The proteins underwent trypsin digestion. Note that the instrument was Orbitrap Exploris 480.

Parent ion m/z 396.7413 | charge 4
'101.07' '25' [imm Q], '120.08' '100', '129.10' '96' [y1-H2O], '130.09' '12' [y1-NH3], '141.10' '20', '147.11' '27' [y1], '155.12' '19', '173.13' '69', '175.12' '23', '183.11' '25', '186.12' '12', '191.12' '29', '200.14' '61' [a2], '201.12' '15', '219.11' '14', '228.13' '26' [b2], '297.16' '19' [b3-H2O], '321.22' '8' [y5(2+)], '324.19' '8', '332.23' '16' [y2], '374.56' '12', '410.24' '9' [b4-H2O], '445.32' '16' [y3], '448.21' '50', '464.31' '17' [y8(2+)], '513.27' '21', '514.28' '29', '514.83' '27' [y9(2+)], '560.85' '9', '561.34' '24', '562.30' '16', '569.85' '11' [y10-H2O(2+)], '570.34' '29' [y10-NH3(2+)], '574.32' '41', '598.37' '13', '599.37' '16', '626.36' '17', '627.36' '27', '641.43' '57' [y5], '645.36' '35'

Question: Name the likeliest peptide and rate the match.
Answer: NLSLQTGTKPVLK[Carbamidomethyl]K
Conf.: 90%